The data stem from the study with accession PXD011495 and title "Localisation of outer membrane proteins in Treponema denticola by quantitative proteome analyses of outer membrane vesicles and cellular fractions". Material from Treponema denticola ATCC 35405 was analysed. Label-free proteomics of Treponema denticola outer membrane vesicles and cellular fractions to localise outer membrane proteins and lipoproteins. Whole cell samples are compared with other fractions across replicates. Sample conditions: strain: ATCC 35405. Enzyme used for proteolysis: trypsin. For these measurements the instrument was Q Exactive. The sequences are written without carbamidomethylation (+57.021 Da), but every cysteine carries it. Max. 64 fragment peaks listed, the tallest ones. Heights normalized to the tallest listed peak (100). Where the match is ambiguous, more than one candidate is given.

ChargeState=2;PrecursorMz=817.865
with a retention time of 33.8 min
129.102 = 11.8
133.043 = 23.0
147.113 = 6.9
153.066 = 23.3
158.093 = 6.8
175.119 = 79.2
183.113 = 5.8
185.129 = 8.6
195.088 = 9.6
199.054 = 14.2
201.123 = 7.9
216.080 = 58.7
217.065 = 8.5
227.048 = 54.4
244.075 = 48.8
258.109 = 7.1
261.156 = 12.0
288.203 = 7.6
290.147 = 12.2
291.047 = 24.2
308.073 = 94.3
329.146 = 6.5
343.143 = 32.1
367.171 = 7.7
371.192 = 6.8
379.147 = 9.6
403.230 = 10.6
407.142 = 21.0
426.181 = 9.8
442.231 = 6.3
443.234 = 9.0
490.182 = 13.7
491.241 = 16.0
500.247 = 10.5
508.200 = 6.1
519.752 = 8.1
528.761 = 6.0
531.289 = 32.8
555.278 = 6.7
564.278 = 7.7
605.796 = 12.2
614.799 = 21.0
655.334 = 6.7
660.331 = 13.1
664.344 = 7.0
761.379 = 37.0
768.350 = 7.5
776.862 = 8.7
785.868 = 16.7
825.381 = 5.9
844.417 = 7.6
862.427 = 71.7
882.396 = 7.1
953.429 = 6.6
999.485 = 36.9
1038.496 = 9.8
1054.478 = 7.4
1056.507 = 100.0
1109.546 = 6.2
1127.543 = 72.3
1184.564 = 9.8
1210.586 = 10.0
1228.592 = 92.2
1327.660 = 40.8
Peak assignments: 1056.507: y9 | 308.073: b2 | 1228.592: y11 | 175.119: y1 | 1127.543: y10 | 862.427: y7 | 244.075: b2-CH4SO | 1327.660: y12 | 761.379: y6 | 999.485: y8 | 531.289: y4 | 343.143: b3-CH4SO | 133.043: a1 | 407.142: b3 | 614.799: y11 2+ | 785.868: prec-CH4SO 2+ | 491.241: y8-H2O 2+ | 490.182: b4-H2O | 660.331: y5 | 290.147: y2 | 605.796: y11-H2O 2+ | 403.230: y3 | 500.247: y8 2+ | 1210.586: y11-H2O | 1038.496: y9-H2O | 379.147: a3 | 195.088: int. GH | 519.752: y9-H2O 2+ | 201.123: int. VT | 367.171: int. TAGH | 564.278: y10 2+ | 844.417: y7-H2O | 258.109: int. EQ | 371.192: int. EQL | 158.093: y1-NH3 | 655.334: y12-H2O 2+ | 528.761: y9 2+ | 183.113: int. VT-H2O
Candidate: CM(+15.99)VTAGHTTEQLDR
Estimated confidence: high
Other contenders: none
Modifications: oxidation on M2
Molecular formula: C64H107N21O25S2
Calculated monoisotopic mass: 1633.7188 Da
Explained intensity: 75%
Protein: 8-amino-7-oxononanoate synthase (TDE_2194, Q73KM3)
Protein positions: 367-380
Species: Treponema denticola
Measured neutral mass: 1633.715 Da